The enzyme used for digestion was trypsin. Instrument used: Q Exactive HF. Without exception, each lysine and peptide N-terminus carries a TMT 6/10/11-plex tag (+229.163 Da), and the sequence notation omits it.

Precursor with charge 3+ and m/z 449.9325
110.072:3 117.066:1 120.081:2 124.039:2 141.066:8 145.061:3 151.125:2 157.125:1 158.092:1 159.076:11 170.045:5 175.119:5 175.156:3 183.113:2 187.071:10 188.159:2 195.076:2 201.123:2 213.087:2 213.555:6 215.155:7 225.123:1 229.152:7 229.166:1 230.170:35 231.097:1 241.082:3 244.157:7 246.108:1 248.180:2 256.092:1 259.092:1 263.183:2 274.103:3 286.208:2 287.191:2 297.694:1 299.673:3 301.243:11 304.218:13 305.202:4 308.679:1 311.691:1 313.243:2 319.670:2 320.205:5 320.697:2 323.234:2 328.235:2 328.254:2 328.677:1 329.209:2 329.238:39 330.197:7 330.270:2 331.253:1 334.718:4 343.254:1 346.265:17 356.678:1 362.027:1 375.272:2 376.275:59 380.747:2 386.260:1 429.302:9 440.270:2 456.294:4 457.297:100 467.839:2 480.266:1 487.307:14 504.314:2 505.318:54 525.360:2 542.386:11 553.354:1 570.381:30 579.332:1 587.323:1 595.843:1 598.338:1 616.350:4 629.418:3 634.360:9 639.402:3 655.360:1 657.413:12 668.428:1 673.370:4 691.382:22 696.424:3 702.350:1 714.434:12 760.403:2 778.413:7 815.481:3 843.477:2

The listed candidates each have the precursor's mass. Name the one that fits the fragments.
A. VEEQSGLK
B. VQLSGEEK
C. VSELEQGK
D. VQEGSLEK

B, VQLSGEEK. How many b and y ions match? 3 for A, 11 for B, 2 for C and 5 for D.

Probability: 0.99
Interpreted peaks:
457.297  b2
376.275  y1
505.318  y2
329.238  b1
230.170  tag ion
570.381  b3
691.382  y4
487.307  y2-H2O
657.413  b4
714.434  b5
301.243  a1
159.076  internal-GE-CO
542.386  a3
187.071  internal-GE
634.360  y3
429.302  a2
244.157  y2-H2O 2+
778.413  y5
673.370  y4-H2O
616.350  y3-H2O
241.082  internal-EE-H2O
629.418  a4
145.061  internal-SG
639.402  b4-H2O
696.424  b5-H2O
815.481  a6
274.103  internal-SGE
440.270  b2-NH3
843.477  b6
760.403  y5-H2O
201.123  internal-LS
183.113  internal-LS-H2O
259.092  internal-EE
117.066  internal-SG-CO
256.092  internal-SGE-H2O
308.679  y3-H2O 2+
231.097  internal-EE-CO
553.354  b3-NH3